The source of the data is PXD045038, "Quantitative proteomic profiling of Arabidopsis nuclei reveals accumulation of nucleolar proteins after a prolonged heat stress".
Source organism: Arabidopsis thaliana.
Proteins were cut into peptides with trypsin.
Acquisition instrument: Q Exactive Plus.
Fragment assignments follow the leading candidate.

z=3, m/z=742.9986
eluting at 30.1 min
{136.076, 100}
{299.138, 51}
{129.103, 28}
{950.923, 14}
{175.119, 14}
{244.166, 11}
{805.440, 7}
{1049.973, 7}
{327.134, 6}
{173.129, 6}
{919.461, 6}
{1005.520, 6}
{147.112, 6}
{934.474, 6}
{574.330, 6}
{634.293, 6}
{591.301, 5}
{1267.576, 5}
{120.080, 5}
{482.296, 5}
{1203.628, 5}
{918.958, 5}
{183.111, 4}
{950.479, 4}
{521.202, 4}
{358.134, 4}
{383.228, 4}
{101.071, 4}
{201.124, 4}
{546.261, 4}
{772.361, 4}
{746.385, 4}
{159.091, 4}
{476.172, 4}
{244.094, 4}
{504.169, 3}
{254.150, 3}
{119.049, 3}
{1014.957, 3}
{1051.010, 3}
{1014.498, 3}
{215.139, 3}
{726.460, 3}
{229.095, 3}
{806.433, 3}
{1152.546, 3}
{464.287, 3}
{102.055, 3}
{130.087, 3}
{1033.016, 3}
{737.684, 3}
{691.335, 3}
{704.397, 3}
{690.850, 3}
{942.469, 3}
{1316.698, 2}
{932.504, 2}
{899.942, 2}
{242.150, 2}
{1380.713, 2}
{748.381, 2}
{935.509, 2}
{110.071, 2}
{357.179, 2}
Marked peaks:
y1 +R: 175.119
y4 +C[Carbamidomethyl]QK: 591.301
y5 +L: 704.397
y6 +T: 805.440
y7 +E: 934.474
y8 +A: 1005.520
y9 +M[Oxidation]: 1152.546
y10 +D: 1267.576
y10 2+: 634.293
y12 2+ +YI: 772.361
y16 2+: 950.923
b2 +YY: 327.134
a2: 299.138
int. TL: 215.139
int. NE: 244.094
int. GGNE: 358.134
imm. Q: 101.071
imm. E: 102.055
imm. Y: 136.076
First choice: YYGGNEYIDM[Oxidation]AETLC[Carbamidomethyl]QKR - almost certain
Molecular formula: C95H143N25O33S2
Calculated mass: 2225.9722 Da
Mass error: +0.8 ppm
Share of listed intensity explained: 56%
Bonds covered: 10 of 17